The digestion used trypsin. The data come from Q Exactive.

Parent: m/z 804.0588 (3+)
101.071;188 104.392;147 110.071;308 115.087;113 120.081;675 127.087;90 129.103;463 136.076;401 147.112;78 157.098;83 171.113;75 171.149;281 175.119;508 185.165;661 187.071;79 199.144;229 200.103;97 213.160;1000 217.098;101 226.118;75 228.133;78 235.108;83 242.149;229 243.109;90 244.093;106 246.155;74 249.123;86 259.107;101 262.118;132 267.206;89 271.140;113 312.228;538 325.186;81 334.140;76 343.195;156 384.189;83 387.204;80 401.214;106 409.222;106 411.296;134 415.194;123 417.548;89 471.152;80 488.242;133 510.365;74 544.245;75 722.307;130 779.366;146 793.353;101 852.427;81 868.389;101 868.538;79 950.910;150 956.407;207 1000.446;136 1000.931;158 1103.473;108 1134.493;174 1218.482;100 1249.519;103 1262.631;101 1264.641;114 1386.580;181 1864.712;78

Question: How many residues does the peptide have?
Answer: A total of 21 residues.

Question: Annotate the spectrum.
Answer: 213.160 b2, 185.165 a2, 312.228 b3, 175.119 y1, 129.103 internal VG-CO, 136.076 imm(Y), 110.071 imm(H), 171.149 internal VV-CO, 199.144 internal VV, 101.071 imm(Q), 1386.580 y11, 1134.493 y9, 950.910 y16²⁺, 1000.446 y17²⁺, 411.296 b4, 409.222 y3, 1249.519 y10, 868.389 y7, 200.103 internal QA, 157.098 internal VG, 235.108 internal YA, 510.365 b5, 246.155 y2

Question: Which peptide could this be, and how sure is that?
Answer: LVVVVGPC[+57.0215]SIHDHEQAMEYAR, secure, 99%

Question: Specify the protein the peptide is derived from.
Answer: Phospho-2-dehydro-3-deoxyheptonate aldolase (L490_2226, A0ABR4RFE9), residues 74 to 94.